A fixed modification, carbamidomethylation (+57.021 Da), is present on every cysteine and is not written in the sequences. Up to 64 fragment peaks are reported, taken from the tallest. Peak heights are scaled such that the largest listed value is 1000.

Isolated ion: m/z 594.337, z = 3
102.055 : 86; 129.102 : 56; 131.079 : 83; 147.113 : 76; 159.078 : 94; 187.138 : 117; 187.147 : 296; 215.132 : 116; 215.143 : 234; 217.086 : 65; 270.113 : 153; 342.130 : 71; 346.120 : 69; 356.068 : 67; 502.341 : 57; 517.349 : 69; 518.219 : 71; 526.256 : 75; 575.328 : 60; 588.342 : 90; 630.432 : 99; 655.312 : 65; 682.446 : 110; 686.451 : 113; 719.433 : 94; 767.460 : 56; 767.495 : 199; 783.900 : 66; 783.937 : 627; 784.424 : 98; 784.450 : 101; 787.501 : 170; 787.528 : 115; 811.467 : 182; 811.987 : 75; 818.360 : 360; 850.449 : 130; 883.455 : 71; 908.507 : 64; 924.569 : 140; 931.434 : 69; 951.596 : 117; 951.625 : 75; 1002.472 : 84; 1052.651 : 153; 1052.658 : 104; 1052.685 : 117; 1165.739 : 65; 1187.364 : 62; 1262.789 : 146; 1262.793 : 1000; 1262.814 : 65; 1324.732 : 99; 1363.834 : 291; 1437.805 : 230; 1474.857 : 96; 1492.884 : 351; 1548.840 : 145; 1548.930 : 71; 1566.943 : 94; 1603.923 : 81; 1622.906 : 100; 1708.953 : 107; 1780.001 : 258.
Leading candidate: TLELEDGVHTALLTLR
Probability: 0.90
Alternative assignments: n/a
Mods: none; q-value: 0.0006; Precursor neutral mass: 1779.989 Da; Order not fixed by the main ion series: T1-L2, E5-V8, A11-L12, L13-R16
Explained peaks:
102.055 immonium E
187.147 a2+
215.143 b2+
502.341 y4+
588.342 parent-H2O+++
686.451 y6+
783.937 y14++
787.501 y7+
924.569 y8+
1324.732 y12+
1437.805 y13+
1548.840 y14-H2O+
Further peaks fit a co-eluting peptide: ASEETPLTALHLASLVK, charge 3, m/z 594.00; its peaks: y1+ 147.113, b2+ 159.078, y10+ 1052.651, y11+ 1165.739, y12+ 1262.793, y13+ 1363.834, y14+ 1492.884, y16+ 1708.953

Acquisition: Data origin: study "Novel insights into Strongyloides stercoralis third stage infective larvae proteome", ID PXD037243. The sample derives from Strongyloides stercoralis. The study characterises the proteome of Strongyloides stercoralis infective third-stage larvae (iL3) cultured from the stool of an infected person. Identified proteins were annotated by GO and InterPro terms and screened for low homology and predicted B-cell epitopes to propose serodiagnostic candidates. There is no comparison between conditions. Experimental condition: material: infective third-stage larvae (iL3); time: 3 days agar plate culture; extract: RapiGest SF in TEAB lysate, tryptic digest. The digest was prepared with trypsin. The instrument in this experiment was TripleTOF 5600.